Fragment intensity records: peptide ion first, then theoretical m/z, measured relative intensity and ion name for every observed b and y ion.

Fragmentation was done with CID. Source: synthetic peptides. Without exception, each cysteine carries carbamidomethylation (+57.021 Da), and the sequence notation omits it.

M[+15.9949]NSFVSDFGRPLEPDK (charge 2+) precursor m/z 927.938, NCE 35
349.118: 32 [b3], 359.193: 369 [y3], 456.251: 21 [y8²⁺],
488.235: 181 [y4], 496.186: 61 [b4], 579.256: 24 [b10²⁺],
587.299: 13 [y10²⁺], 595.254: 116 [b5], 601.319: 45 [y5],
680.349: 63 [y12²⁺], 682.286: 87 [b6], 684.324: 58 [b12²⁺],
698.372: 492 [y6], 748.846: 95 [b13²⁺], 797.313: 495 [b7],
797.372: 495 [b14²⁺], 797.399: 495 [y14²⁺], 854.420: 202 [y15²⁺],
854.473: 202 [y7], 854.885: 202 [b15²⁺], 911.495: 226 [y8],
944.382: 32 [b8], 1001.403: 48 [b9], 1058.563: 999 [y9],
1157.504: 456 [b10], 1173.590: 212 [y10], 1260.622: 562 [y11],
1359.690: 228 [y12], 1367.641: 203 [b12], 1496.684: 971 [b13],
1506.759: 112 [y13], 1593.737: 10 [b14], 1593.791: 10 [y14],
1707.834: 50 [y15], 1708.764: 134 [b15]

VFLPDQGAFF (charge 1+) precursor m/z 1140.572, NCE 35
360.228: 9 [b3], 384.192: 1 [y3], 441.213: 16 [y4],
457.281: 2 [b4], 569.272: 53 [y5], 572.308: 7 [b5],
684.299: 14 [y6], 700.366: 52 [b6], 757.388: 29 [b7],
781.352: 999 [y7], 828.425: 197 [b8], 894.436: 363 [y8],
975.493: 393 [b9], 1041.504: 7 [y9]

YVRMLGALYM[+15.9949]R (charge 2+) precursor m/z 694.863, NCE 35
263.139: 1 [b2], 322.154: 1 [y2], 332.186: 1 [b5²⁺],
335.173: 1 [y5²⁺], 396.215: 1 [b7²⁺], 419.240: 6 [b3],
420.226: 1 [y7²⁺], 485.218: 1 [y3], 534.289: 2 [b9²⁺],
550.281: 1 [b4], 563.797: 2 [y9²⁺], 598.302: 3 [y4],
607.807: 1 [b10²⁺], 613.331: 2 [y10²⁺], 663.365: 999 [b5],
669.339: 2 [y5], 720.386: 1 [b6], 726.360: 5 [y6],
791.423: 3 [b7], 839.444: 3 [y7], 904.507: 6 [b8],
970.485: 8 [y8], 1067.571: 7 [b9], 1126.586: 1 [y9],
1214.606: 5 [b10], 1225.654: 1 [y10]

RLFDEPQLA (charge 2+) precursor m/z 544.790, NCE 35
203.139: 47 [y2], 270.192: 2 [b2], 331.169: 2 [b5²⁺],
331.198: 2 [y3], 379.695: 1 [b6²⁺], 417.261: 11 [b3],
428.250: 95 [y4], 443.725: 96 [b7²⁺], 500.267: 999 [b8²⁺],
532.288: 19 [b4], 557.293: 8 [y5], 661.330: 111 [b5],
672.320: 7 [y6], 758.383: 6 [b6], 819.388: 3 [y7],
886.442: 213 [b7], 999.526: 2 [b8]

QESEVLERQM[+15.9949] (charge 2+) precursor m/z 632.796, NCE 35
258.108: 84 [b2], 294.112: 77 [y2], 345.140: 24 [b3],
396.208: 17 [y6²⁺], 450.213: 611 [y3], 474.183: 46 [b4],
486.243: 8 [b8²⁺], 504.245: 57 [y8²⁺], 550.273: 79 [b9²⁺],
573.251: 85 [b5], 579.255: 702 [y4], 686.336: 57 [b6],
692.340: 999 [y5], 791.408: 293 [y6], 815.378: 73 [b7],
920.451: 66 [y7], 971.479: 100 [b8], 1007.483: 232 [y8],
1099.538: 86 [b9], 1136.525: 10 [y9]

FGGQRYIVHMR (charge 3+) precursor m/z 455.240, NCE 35
175.119: 45 [y1], 205.097: 45 [b2], 222.113: 67 [y3²⁺],
262.119: 13 [b3], 271.647: 67 [y4²⁺], 273.643: 10 [b5²⁺],
306.159: 70 [y2], 328.189: 17 [y5²⁺], 355.174: 52 [b6²⁺],
390.177: 35 [b4], 409.721: 26 [y6²⁺], 411.716: 105 [b7²⁺],
443.218: 555 [y3], 461.251: 3 [b8²⁺], 487.771: 90 [y7²⁺],
529.780: 120 [b9²⁺], 542.287: 273 [y4], 546.278: 36 [b5],
551.801: 84 [y8²⁺], 580.311: 519 [y9²⁺], 595.300: 39 [b10²⁺],
608.822: 999 [y10²⁺], 655.371: 29 [y5], 709.342: 49 [b6],
818.434: 6 [y6], 822.426: 74 [b7], 921.494: 29 [b8]

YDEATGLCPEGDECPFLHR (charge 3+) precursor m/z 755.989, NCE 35
213.135: 1 [y3²⁺], 279.098: 109 [b2], 312.178: 22 [y2],
335.195: 13 [y5²⁺], 408.140: 76 [b3], 415.211: 27 [y6²⁺],
425.262: 23 [y3], 479.177: 92 [b4], 537.245: 11 [y8²⁺],
565.756: 49 [y9²⁺], 572.330: 15 [y4], 580.225: 75 [b5],
630.277: 26 [y10²⁺], 637.246: 22 [b6], 669.383: 91 [y5],
678.804: 431 [y11²⁺], 750.330: 5 [b7], 758.819: 18 [y12²⁺],
815.361: 197 [y13²⁺], 829.414: 35 [y6], 843.872: 999 [y14²⁺],
894.396: 976 [y15²⁺], 910.361: 47 [b8], 929.914: 420 [y16²⁺],
958.456: 47 [y7], 994.435: 441 [y17²⁺], 1007.414: 4 [b9],
1046.425: 15 [b18²⁺], 1051.949: 107 [y18²⁺], 1073.483: 10 [y8],
1130.505: 37 [y9], 1136.456: 4 [b10], 1193.478: 3 [b11],
1259.547: 11 [y10], 1308.505: 6 [b12], 1356.600: 22 [y11],
1437.547: 2 [b13], 1516.631: 1 [y12], 1597.578: 1 [b14],
1686.736: 1 [y14], 1787.784: 1 [y15]

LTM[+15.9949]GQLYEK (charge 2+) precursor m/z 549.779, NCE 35
215.139: 221 [b2], 276.155: 113 [y2], 340.684: 1 [y5²⁺],
362.174: 46 [b3], 419.196: 22 [b4], 439.219: 288 [y3],
442.713: 719 [y7²⁺], 493.237: 733 [y8²⁺], 552.303: 4 [y4],
660.339: 112 [b6], 680.361: 59 [y5], 737.383: 722 [y6],
823.402: 71 [b7], 884.418: 999 [y7], 952.444: 101 [b8],
985.466: 92 [y8]

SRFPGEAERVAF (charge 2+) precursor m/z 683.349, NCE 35
237.123: 47 [y2], 244.140: 259 [b2], 336.192: 11 [y3],
373.185: 29 [b7²⁺], 391.209: 213 [b3], 411.211: 12 [y7²⁺],
437.706: 76 [b8²⁺], 488.248: 187 [y9²⁺], 488.262: 187 [b4],
492.293: 437 [y4], 515.757: 736 [b9²⁺], 545.283: 112 [b5],
561.783: 117 [y10²⁺], 565.291: 194 [b10²⁺], 600.810: 453 [b11²⁺],
621.336: 84 [y5], 639.833: 95 [y11²⁺], 674.326: 933 [b6],
692.373: 521 [y6], 745.363: 146 [b7], 821.415: 66 [y7],
874.405: 371 [b8], 878.437: 193 [y8], 975.489: 999 [y9],
1030.506: 6 [b9], 1122.558: 525 [y10], 1129.575: 6 [b10],
1200.612: 10 [b11]

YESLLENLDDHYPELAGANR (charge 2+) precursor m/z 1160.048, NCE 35
360.199: 4 [y3], 380.145: 12 [b3], 417.220: 57 [y4],
488.258: 70 [y5], 493.229: 14 [b4], 564.283: 2 [y10²⁺],
601.342: 142 [y6], 606.313: 14 [b5], 665.302: 4 [b11²⁺],
679.310: 8 [y12²⁺], 730.384: 38 [y7], 735.356: 19 [b6],
735.852: 19 [y13²⁺], 792.874: 52 [y14²⁺], 795.360: 8 [b13²⁺],
827.437: 999 [y8], 849.399: 36 [b7], 857.395: 53 [y15²⁺],
913.937: 67 [y16²⁺], 916.423: 9 [b15²⁺], 962.483: 59 [b8],
990.500: 366 [y9], 1015.971: 18 [b18²⁺], 1072.992: 11 [b19²⁺],
1077.510: 82 [b9], 1078.516: 46 [y19²⁺], 1127.559: 820 [y10],
1192.537: 37 [b10], 1242.586: 313 [y11], 1329.596: 231 [b11],
1357.613: 187 [y12], 1470.697: 90 [y13], 1492.659: 553 [b12],
1584.740: 177 [y14], 1589.712: 12 [b13], 1713.783: 81 [y15],
1718.754: 55 [b14], 1826.867: 25 [y16], 1831.839: 49 [b15],
1902.876: 60 [b16], 1959.897: 9 [b17]

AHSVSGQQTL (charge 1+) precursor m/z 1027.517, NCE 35
296.135: 19 [b3], 361.208: 9 [y3], 395.204: 50 [b4],
482.236: 127 [b5], 489.267: 8 [y4], 539.257: 80 [b6],
546.288: 13 [y5], 633.320: 192 [y6], 667.316: 460 [b7],
732.389: 163 [y7], 795.374: 999 [b8], 819.421: 397 [y8],
896.422: 596 [b9], 956.480: 63 [y9]

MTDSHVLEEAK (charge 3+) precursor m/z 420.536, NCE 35
147.113: 11 [y1], 174.100: 3 [y3²⁺], 218.150: 129 [y2],
233.095: 60 [b2], 238.621: 1 [y4²⁺], 286.610: 21 [b5²⁺],
295.163: 7 [y5²⁺], 336.145: 34 [b6²⁺], 344.697: 28 [y6²⁺],
347.193: 18 [y3], 348.122: 31 [b3], 392.687: 38 [b7²⁺],
413.227: 25 [y7²⁺], 435.154: 3 [b4], 456.743: 117 [y8²⁺],
457.208: 64 [b8²⁺], 476.235: 29 [y4], 514.256: 406 [y9²⁺],
521.729: 106 [b9²⁺], 557.248: 9 [b10²⁺], 564.780: 999 [y10²⁺],
572.213: 31 [b5], 589.319: 76 [y5], 671.282: 9 [b6],
688.388: 26 [y6], 784.366: 7 [b7], 825.446: 4 [y7],
912.479: 12 [y8], 913.408: 12 [b8], 1042.451: 1 [b9]

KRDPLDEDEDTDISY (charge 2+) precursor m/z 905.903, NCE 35
269.113: 15 [y2], 285.203: 28 [b2], 382.197: 25 [y3],
400.230: 211 [b3], 485.235: 23 [b8²⁺], 497.224: 10 [y4],
497.283: 10 [b4], 549.757: 5 [b9²⁺], 598.272: 51 [y5],
607.270: 100 [b10²⁺], 610.367: 81 [b5], 657.794: 40 [b11²⁺],
713.299: 8 [y6], 715.307: 968 [b12²⁺], 725.394: 443 [b6],
771.850: 999 [b13²⁺], 815.366: 596 [b14²⁺], 841.855: 12 [y14²⁺],
842.341: 85 [y7], 854.437: 101 [b7], 957.368: 8 [y8],
969.464: 275 [b8], 1086.411: 78 [y9], 1098.506: 75 [b9],
1201.438: 9 [y10], 1213.533: 278 [b10], 1314.522: 31 [y11],
1314.581: 31 [b11], 1411.575: 172 [y12], 1429.608: 101 [b12],
1526.602: 11 [y13], 1542.692: 21 [b13], 1682.703: 10 [y14]

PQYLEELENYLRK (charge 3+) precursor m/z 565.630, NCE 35
208.653: 1 [y3²⁺], 226.119: 86 [b2], 290.184: 6 [y4²⁺],
303.214: 14 [y2], 347.206: 49 [y5²⁺], 389.182: 36 [b3],
411.727: 20 [y6²⁺], 416.298: 43 [y3], 468.269: 63 [y7²⁺],
502.266: 24 [b4], 532.790: 50 [y8²⁺], 579.361: 40 [y4],
597.312: 31 [y9²⁺], 631.309: 33 [b5], 653.854: 146 [y10²⁺],
693.404: 93 [y5], 735.385: 999 [y11²⁺], 760.351: 92 [b6],
774.888: 43 [b12²⁺], 799.415: 254 [y12²⁺], 822.447: 52 [y6],
873.435: 27 [b7], 935.531: 12 [y7], 1002.478: 15 [b8],
1064.573: 6 [y8], 1116.521: 9 [b9], 1193.616: 6 [y9],
1279.584: 2 [b10], 1306.700: 1 [y10], 1392.668: 1 [b11],
1469.763: 1 [y11]